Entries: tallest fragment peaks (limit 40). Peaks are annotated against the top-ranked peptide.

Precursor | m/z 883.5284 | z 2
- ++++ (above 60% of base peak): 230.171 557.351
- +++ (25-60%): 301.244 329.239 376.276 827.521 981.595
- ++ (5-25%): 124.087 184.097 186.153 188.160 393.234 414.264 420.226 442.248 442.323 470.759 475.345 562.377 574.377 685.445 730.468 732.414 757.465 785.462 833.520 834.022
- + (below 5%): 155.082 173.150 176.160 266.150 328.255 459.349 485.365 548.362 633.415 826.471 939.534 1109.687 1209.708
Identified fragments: 376.276 = y1 +K(+229.16), 475.345 = y2 +V, 562.377 = y3 +S, 633.415 = y4 +A, 730.468 = y5 +P, 827.521 = y6 +P, 414.264 = y6++, 981.595 = y8 +PG, 1209.708 = y9 +K(+100.02), 329.239 = b1 +(+229.16)-V, 442.323 = b2 +L, 557.351 = b3 +D, 785.462 = b4 +K(+100.02), 939.534 = b6 +PG, 301.244 = a1, 757.465 = a4, 155.082 = internal-PG, 266.150 = internal-PPA, 420.226 = internal-PGPPA, 230.171 = tag ion
Match: (+229.16)-VLDK(+100.02)PGPPASVK(+229.16), 90%
Modified residues: a TMT 6/10/11-plex tag on the N-terminus, succinylation on K4 and a TMT 6/10/11-plex tag on K12
Precursor error: +1.8 ppm
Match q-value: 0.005
From protein: Titin (Ttn, A2ASS6)
Stretches of unproven order: P5-G6

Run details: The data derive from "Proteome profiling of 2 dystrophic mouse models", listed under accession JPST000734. The sample was taken from Mus musculus. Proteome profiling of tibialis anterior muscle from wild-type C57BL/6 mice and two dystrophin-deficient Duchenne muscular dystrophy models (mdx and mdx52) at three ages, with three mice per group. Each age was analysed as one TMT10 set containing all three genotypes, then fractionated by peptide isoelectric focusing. Sample conditions: strain: C57BL/6 background; material: tibialis anterior muscle; health: mixed: healthy and Duchenne muscular dystrophy models; time: 80 weeks of age; multiplexed genotypes: wild type, mdx, mdx52 (3 mice each); fraction: IEF fraction 43. The protease here was trypsin. Acquisition details: instrument Q Exactive, fragmentation HCD.